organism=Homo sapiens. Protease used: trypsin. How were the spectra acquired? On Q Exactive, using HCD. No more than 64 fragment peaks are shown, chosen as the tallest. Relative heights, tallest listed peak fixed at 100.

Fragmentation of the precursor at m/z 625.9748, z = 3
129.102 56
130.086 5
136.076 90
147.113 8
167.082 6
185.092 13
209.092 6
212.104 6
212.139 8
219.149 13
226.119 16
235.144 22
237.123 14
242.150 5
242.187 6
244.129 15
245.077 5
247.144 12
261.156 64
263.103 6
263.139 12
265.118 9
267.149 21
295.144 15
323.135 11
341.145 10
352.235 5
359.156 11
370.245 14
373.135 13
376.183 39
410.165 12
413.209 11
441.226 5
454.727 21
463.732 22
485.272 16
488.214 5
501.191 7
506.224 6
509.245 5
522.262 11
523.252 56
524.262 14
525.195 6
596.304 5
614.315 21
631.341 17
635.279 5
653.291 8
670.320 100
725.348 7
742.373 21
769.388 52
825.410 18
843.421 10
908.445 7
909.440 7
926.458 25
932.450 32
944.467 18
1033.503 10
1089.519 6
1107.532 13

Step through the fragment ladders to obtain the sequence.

Precursor (3+) at m/z 625.9748: neutral mass 1874.903 Da.

y series, C-terminal residue first, counted from water plus a proton (19.018):
y1 147.113: +128.095 = K
y2 261.156: +114.043 = N
y3 376.183: +115.027 = D
y4 523.252: +147.069 = F
y5 670.320: +147.068 = F
y6 769.388: +99.068 = V
y7 932.450: +163.062 = Y
y8 1033.503: +101.053 = T
How far from the last y ion to MH+? 842.41 = an open gap

b ions read from the N-terminal end; the starting point is a proton (1.007):
b2 242.187: +241.180 = possibly K + L/I (order not shown)
b3 370.245: +128.058 = Q
b4 485.272: +115.027 = D
b5 614.315: +129.043 = E
b6 742.373: +128.058 = Q
b7 843.421: +101.048 = T
b8 944.467: +101.046 = T
b9 1107.532: +163.065 = Y

These steps get as far as (241.180 Da)QDEQTTYVFFDNK, leaving the gaps open.

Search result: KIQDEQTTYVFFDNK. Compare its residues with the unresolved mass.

- KI: calculated 241.179, observed 241.180
Calculated mass 1874.905 Da; observed 1874.903 Da.

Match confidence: almost certain
Fragment matches:
129.102: y1-H2O
130.086: y1-NH3
136.076: imm(Y)
147.113: y1
219.149: internal VF-CO
235.144: internal YV-CO
237.123: internal TY-CO
242.150: internal IQ
242.187: b2
244.129: y2-NH3
245.077: internal DE
247.144: internal VF
261.156: y2
263.103: internal FD
263.139: internal YV
265.118: internal TY
267.149: internal FF-CO
295.144: internal FF
352.235: b3-H2O
359.156: y3-NH3
370.245: b3
373.135: internal QDE
376.183: y3
413.209: b7-H2O^2+
463.732: b8-H2O^2+
485.272: b4
501.191: internal QDEQ
506.224: y4-NH3
523.252: y4
596.304: b5-H2O
614.315: b5
653.291: y5-NH3
670.320: y5
725.348: b6-NH3
742.373: b6
769.388: y6
825.410: b7-H2O
843.421: b7
926.458: b8-H2O
932.450: y7
944.467: b8
1033.503: y8
1089.519: b9-H2O
1107.532: b9